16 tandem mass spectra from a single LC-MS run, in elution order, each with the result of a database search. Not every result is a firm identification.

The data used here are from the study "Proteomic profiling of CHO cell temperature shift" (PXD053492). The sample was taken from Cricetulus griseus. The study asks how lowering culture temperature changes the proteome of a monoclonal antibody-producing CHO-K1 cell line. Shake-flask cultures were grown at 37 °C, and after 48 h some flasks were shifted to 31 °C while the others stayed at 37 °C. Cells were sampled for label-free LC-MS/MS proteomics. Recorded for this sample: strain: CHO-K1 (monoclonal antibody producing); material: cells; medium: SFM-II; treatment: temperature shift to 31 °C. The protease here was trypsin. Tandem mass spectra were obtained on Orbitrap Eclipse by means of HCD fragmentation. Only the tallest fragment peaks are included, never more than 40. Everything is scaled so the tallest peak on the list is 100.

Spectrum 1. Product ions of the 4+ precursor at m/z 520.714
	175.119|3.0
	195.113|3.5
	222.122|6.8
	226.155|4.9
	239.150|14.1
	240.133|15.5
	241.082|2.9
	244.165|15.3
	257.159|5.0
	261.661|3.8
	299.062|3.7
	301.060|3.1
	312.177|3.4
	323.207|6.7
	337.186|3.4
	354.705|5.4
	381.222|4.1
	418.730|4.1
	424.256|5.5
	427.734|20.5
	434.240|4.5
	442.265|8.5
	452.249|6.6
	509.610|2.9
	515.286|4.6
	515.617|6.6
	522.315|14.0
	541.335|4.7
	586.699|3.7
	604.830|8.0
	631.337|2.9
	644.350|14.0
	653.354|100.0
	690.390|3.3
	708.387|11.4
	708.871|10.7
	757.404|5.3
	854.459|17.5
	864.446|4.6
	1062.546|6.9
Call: VHDHS(ph)EEEEEEQPLHR (0.55)
Observed mass: 2078.827 Da
Ions assigned: 175.12 y1 | 261.66 y4²⁺ | 312.18 y2 | 522.32 y4 | 586.70 b9²⁺

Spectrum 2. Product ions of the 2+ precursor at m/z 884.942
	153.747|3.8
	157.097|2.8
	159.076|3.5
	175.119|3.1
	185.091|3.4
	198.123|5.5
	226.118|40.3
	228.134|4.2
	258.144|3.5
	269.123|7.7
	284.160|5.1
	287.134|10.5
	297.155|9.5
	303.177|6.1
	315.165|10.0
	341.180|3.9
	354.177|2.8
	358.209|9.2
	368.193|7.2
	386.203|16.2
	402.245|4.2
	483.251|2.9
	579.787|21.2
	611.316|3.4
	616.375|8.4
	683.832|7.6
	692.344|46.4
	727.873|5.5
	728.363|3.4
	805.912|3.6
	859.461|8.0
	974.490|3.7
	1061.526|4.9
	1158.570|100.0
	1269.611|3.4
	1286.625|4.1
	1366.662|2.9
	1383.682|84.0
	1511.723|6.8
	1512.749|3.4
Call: SAVGAPQPSDQDTLVQR (0.99)
Explained intensity: 90% | From protein: PDZ and LIM domain 5 (Pdlim5, A0A8C2N4Q4) | Observed mass: 1767.869 Da | Specificity: one end was not made by the enzyme
Ions assigned: 157.10 int VG | 159.08 b2 | 175.12 y1 | 185.09 int PS | 198.12 int PQ-CO | 226.12 int PQ | 228.13 int VQ | 258.14 b3 | 297.16 b4-H2O | 303.18 y2 | 315.17 b4 | 354.18 int GAPQ | 358.21 a5 | 368.19 b5-H2O | 386.20 b5 | 402.25 y3 | 483.25 b6 | 579.79 y10²⁺ | 611.32 b7 | 616.38 y5 | 683.83 y12-NH3²⁺ | 692.34 y12²⁺ | 805.91 y15²⁺ | 859.46 y7 | 974.49 y8 | 1061.53 y9 | 1158.57 y10 | 1269.61 y11-NH3 | 1286.63 y11 | 1366.66 y12-NH3 | 1383.68 y12

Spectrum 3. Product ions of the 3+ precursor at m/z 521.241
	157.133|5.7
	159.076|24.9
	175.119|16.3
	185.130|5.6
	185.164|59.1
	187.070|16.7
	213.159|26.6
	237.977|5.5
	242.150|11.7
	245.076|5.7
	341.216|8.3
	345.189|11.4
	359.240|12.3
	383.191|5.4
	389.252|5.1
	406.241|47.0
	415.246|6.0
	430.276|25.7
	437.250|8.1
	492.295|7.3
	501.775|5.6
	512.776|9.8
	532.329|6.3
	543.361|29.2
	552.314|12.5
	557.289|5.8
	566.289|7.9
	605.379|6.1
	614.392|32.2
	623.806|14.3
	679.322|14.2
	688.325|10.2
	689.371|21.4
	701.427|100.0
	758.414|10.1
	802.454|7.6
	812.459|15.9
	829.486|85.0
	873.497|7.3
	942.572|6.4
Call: GEEDEEALHYLTR (0.99)
Explained intensity: 26% | Observed mass: 1560.701 Da | Specificity: one end was not made by the enzyme
Ions assigned: 159.08 a2 | 175.12 y1 | 187.07 b2 | 345.19 y5²⁺ | 389.25 y3 | 437.25 y7²⁺ | 501.78 y8²⁺ | 552.31 y4 | 557.29 y9-H2O²⁺ | 566.29 y9²⁺ | 623.81 y10²⁺ | 679.32 y11-H2O²⁺ | 688.33 y11²⁺ | 689.37 y5 | 802.45 y6 | 873.50 y7

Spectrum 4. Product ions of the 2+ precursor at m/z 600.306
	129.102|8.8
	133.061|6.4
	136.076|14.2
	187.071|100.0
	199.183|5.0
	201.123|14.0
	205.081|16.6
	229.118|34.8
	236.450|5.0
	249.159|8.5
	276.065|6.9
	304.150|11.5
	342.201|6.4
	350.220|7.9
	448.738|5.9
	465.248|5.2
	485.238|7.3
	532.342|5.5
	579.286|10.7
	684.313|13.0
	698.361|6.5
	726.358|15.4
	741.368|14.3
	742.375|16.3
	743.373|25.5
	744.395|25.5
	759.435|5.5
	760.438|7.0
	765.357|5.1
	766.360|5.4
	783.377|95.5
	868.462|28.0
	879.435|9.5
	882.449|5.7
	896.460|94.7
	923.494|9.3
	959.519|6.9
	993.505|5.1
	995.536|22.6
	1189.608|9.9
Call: VIHDNFGIVEG (0.99)
Explained intensity: 70% | Observed mass: 1198.597 Da | Specificity: one end was not made by the enzyme
Ions assigned: 187.07 y2-H2O | 201.12 int VE-CO | 205.08 y2 | 229.12 int VE | 304.15 y3 | 342.20 int IVE | 350.22 b3 | 448.74 b8²⁺ | 465.25 b4 | 579.29 b5 | 698.36 a6 | 726.36 b6 | 765.36 b7-H2O | 766.36 b7-NH3 | 783.38 b7 | 868.46 a8 | 879.44 b8-NH3 | 896.46 b8 | 995.54 b9

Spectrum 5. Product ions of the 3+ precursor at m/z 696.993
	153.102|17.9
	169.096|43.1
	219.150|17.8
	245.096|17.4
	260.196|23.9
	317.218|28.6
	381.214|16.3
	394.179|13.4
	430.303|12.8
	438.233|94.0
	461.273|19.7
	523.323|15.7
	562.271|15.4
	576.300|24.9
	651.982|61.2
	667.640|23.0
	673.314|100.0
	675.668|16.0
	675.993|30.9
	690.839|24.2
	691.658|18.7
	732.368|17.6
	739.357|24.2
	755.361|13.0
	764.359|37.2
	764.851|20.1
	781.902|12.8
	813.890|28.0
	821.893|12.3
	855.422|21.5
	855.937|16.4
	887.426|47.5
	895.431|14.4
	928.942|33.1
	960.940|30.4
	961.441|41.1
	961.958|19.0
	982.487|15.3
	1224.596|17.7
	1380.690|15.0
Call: APMFVMGMNQDKYDNSLK (0.90)
Explained intensity: 34% | Observed mass: 2087.957 Da | Specificity: one end was not made by the enzyme
Ions assigned: 169.10 b2 | 260.20 y2 | 461.27 y4 | 576.30 y5 | 673.31 y17³⁺ | 739.36 y6 | 821.89 y14²⁺ | 895.43 y15²⁺ | 960.94 y16²⁺ | 961.44 y16²⁺ 13C | 982.49 y8 | 1224.60 y10

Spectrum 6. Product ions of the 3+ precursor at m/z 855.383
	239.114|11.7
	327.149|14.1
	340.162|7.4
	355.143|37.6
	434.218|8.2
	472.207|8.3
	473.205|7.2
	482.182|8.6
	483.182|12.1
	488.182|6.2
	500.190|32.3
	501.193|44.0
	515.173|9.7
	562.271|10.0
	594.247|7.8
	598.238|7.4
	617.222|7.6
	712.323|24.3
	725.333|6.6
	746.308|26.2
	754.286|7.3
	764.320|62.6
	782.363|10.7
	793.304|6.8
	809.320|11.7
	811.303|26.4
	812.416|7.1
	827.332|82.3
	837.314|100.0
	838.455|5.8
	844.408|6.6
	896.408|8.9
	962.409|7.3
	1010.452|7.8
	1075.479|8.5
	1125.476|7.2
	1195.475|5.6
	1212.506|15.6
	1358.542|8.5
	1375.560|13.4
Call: TSSDLNSEQILYSDNNGYQMQR with an M+1 precursor (0.99)
Explained intensity: 18% | Observed mass: 2563.127 Da (M+1 peak)
Ions assigned: 434.22 y3 | 562.27 y4 | 598.24 y10-NH3²⁺ | 725.33 y5 | 782.36 y6 | 896.41 y7 | 962.41 b9 | 1010.45 y8 | 1075.48 b10 | 1125.48 y9 | 1195.48 y10-NH3 | 1212.51 y10 | 1358.54 y11-NH3 | 1375.56 y11

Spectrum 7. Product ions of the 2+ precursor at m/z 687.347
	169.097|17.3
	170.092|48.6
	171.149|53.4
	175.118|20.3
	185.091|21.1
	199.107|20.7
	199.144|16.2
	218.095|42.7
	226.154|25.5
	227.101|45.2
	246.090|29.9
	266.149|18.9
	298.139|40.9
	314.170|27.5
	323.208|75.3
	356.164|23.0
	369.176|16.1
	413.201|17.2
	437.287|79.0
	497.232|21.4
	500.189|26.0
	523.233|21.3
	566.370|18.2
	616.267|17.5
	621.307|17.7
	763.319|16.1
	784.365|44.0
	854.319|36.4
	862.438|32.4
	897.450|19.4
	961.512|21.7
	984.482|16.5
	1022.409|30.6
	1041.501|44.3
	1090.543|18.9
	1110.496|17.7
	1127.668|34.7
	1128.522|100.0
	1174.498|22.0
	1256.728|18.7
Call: PSVEVFEREPGK (0.55)
Observed mass: 1372.679 Da
Ions assigned: 185.09 b2 | 266.15 b3-H2O | 413.20 b4 | 862.44 y7 | 961.51 y8 | 1090.54 y9

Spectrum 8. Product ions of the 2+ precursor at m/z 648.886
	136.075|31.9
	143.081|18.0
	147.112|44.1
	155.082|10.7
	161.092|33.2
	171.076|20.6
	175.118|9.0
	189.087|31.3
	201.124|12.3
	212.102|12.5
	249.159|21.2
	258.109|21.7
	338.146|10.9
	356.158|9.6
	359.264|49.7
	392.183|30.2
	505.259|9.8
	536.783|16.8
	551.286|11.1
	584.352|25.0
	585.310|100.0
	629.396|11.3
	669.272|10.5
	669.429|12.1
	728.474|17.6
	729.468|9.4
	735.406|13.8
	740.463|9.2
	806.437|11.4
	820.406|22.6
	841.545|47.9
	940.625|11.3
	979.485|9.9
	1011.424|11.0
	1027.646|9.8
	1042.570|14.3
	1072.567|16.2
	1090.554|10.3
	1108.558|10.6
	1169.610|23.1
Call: GPNSVLVQQLIK with an M+1 precursor (0.99)
Explained intensity: 23% | From protein: Serine/threonine-protein phosphatase 6 regulatory subunit 3 isoform X1 (Ppp6r3, A0A9J7JKW5) | Observed mass: 1295.757 Da (M+1 peak)
Ions assigned: 147.11 y1 | 155.08 b2 | 338.15 b4-H2O | 356.16 b4 | 551.29 b6-NH3 | 629.40 y5 | 728.47 y6 | 841.55 y7 | 940.63 y8 | 1027.65 y9

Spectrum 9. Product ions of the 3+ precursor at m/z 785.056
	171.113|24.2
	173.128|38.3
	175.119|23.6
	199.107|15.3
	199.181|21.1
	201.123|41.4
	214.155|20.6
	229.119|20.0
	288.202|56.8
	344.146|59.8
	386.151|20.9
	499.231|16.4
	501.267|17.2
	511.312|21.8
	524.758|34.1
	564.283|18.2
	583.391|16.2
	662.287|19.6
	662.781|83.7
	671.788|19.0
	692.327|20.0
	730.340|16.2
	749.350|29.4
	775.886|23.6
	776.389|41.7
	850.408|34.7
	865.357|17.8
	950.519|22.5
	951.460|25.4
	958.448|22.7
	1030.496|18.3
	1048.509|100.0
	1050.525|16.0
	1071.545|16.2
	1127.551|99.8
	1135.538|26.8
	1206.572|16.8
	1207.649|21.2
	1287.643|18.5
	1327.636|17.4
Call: TVIRLPS(ph)GSGVASPTTGSAMDIR (0.50); alternatively TVIRLPSGS(ph)GVASPTTGSAMDIR (0.45)
Localization is not certain.
Observed mass: 2352.146 Da
Ions assigned (best match): 171.11 int VA | 173.13 a2 | 175.12 y1 | 199.11 int PT | 201.12 b2 | 229.12 int DI | 288.20 y2 | 524.76 b10²⁺ | 583.39 b5 | 692.33 y6 | 749.35 y7 | 850.41 y8 | 951.46 y9 | 1030.50 b10-H2O | 1048.51 b10 | 1135.54 y11 | 1206.57 y12 | 1287.64 b13-H2O

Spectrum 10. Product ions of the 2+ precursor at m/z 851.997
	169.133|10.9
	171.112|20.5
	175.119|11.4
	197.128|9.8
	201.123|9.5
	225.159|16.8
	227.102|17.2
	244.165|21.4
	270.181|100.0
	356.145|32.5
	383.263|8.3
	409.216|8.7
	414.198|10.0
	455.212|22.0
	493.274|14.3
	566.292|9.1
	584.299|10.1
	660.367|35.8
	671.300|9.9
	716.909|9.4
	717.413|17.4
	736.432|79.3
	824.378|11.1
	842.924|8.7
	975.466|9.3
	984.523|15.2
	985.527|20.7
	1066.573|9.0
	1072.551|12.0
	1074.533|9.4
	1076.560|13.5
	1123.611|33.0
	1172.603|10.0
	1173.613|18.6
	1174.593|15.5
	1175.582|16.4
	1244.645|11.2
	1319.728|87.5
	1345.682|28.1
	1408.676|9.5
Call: GLVLPVGGSSVPGPLQPK with an M+1 precursor (0.90)
Explained intensity: 54% | Observed mass: 1701.979 Da (M+1 peak)
Ions assigned: 169.13 int PV-CO | 171.11 b2 | 197.13 int PV | 244.17 y2 | 270.18 b3 | 383.26 b4 | 493.27 int PGPLQ | 660.37 y14²⁺ | 716.91 y15²⁺ | 717.41 y15²⁺ 13C | 736.43 y7 | 1123.61 y12 | 1319.73 y14

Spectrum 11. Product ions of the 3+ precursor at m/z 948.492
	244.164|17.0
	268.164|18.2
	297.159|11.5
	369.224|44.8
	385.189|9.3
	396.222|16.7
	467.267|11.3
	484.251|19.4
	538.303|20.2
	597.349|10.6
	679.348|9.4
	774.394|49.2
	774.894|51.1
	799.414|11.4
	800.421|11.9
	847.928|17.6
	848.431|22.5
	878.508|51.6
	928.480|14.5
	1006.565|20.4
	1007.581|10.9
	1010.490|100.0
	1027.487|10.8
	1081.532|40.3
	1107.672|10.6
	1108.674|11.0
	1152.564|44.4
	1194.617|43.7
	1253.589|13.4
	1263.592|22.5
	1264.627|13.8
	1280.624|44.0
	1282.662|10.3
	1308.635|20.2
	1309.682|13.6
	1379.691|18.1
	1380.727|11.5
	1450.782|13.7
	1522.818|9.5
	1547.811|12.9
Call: ALSQPEAGSGEPEPLTASLQPEALVPPR with an M+2 precursor (0.60)
Observed mass: 2842.454 Da (M+2 peak)
Ions assigned: 244.16 a3 | 369.22 y3 | 878.51 y8 | 1006.57 y9

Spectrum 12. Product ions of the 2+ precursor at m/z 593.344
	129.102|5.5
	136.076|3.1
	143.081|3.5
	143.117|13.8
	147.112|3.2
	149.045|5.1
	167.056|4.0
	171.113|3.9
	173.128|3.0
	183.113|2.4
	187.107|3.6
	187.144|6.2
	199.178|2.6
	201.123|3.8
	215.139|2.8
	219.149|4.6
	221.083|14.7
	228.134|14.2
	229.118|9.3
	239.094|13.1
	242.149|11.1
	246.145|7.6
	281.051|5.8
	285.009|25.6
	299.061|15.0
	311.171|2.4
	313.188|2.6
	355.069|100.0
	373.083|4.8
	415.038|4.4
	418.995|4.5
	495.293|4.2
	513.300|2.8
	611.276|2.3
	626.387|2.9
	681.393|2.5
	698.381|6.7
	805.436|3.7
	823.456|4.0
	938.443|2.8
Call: AAVASLLQSVQV (0.90)
Explained intensity: 18% | From protein: Ubiquitin-like modifier-activating enzyme 1 (Uba1, G3IBG3) | Observed mass: 1184.673 Da | Specificity: one end was not made by the enzyme
Ions assigned: 143.08 b2 | 228.13 y2-H2O | 229.12 y2-NH3 | 242.15 b3 | 246.15 y2 | 313.19 b4 | 495.29 b6-H2O | 513.30 b6 | 626.39 b7 | 823.46 b9-H2O

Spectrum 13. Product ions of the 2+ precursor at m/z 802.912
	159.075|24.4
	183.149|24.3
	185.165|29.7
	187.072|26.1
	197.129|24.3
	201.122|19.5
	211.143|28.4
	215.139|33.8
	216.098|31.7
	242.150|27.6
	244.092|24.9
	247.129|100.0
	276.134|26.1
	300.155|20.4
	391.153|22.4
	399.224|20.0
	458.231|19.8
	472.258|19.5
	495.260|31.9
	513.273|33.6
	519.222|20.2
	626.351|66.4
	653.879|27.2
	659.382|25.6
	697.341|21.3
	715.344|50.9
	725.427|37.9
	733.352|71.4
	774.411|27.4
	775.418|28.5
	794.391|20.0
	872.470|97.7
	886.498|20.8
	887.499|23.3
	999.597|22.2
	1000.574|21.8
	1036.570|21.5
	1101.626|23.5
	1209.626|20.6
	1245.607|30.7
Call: GADFQTLPIGSSAIVE (0.90)
Explained intensity: 38% | From protein: Thrombomodulin (Thbd, A0A8C2LUW1) | Observed mass: 1603.809 Da | Specificity: one end was not made by the enzyme
Ions assigned: 216.10 a3 | 244.09 b3 | 247.13 y2 | 519.22 b5 | 715.34 b7-H2O | 733.35 b7 | 775.42 y8 | 794.39 parent-NH3²⁺ | 872.47 y9 | 1245.61 b13

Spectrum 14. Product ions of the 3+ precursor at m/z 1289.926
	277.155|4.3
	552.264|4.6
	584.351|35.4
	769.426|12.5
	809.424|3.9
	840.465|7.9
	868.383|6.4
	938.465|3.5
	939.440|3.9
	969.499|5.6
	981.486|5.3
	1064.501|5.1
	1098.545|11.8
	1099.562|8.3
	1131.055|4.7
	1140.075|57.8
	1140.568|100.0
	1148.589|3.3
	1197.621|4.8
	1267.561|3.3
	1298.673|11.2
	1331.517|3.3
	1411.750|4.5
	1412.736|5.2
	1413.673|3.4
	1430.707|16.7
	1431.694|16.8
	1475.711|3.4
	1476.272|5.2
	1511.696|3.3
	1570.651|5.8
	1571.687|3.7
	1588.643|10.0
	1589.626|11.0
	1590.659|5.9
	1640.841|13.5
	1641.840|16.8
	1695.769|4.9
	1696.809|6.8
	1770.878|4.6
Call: VEDGEGEEEEDLSGLPPLEDMGQLTVEEAGQPGALAR with an M+1 precursor (0.85)
Explained intensity: 62% | From protein: peptidylprolyl isomerase (Fkbp8, G3H495) | Observed mass: 3866.756 Da (M+1 peak)
Ions assigned: 552.26 int PPLED | 584.35 y6 | 769.43 y8 | 840.47 y9 | 969.50 y10 | 1098.55 y11 | 1131.06 y22-H2O²⁺ | 1140.08 y22²⁺ | 1140.57 y22²⁺ 13C | 1197.62 y12 | 1298.67 y13 | 1331.52 b12 | 1411.75 y14 | 1570.65 b15-H2O | 1588.64 b15

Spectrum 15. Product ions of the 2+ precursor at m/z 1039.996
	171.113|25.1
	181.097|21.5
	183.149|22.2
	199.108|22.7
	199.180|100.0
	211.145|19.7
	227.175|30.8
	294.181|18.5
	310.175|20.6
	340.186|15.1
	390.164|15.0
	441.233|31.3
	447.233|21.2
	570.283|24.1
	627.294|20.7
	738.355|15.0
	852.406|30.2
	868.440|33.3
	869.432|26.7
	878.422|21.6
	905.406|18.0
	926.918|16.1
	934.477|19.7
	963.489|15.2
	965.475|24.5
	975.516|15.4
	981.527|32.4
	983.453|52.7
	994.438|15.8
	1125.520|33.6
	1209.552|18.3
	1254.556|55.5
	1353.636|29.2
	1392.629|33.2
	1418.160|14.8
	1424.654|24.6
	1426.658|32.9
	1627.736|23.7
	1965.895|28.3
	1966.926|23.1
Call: LPLESDAVEC(cam)LNYQHYK (0.98)
Explained intensity: 37% | From protein: Heterogeneous nuclear ribonucleoprotein K (Hnrnpk, A0A8C2MJP9) | Observed mass: 2077.977 Da | Specificity: one end was not made by the enzyme
Ions assigned: 183.15 a2 | 211.15 b2 | 310.18 y2 | 340.19 int PLE | 447.23 y3 | 738.36 y5 | 852.41 y6 | 965.48 y7 | 983.45 y16²⁺ | 1125.52 y8 | 1254.56 y9 | 1353.64 y10 | 1424.65 y11 | 1965.90 y16

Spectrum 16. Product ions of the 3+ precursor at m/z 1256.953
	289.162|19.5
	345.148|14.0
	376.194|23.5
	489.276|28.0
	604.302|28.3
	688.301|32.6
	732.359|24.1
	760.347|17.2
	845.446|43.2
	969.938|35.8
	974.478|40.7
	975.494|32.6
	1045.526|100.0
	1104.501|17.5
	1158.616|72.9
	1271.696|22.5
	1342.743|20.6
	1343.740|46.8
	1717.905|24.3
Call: QNFTDVATGEVFGDLTNEITAMAALLAELQDLSNR with an M+1 precursor (0.85)
Explained intensity: 78% | Observed mass: 3767.837 Da (M+1 peak)
Ions assigned: 289.16 y2 | 376.19 y3 | 489.28 y4 | 604.30 y5 | 688.30 b6-NH3 | 732.36 y6 | 845.45 y7 | 974.48 y8 | 1045.53 y9 | 1158.62 y10 | 1271.70 y11 | 1342.74 y12 | 1343.74 y12 13C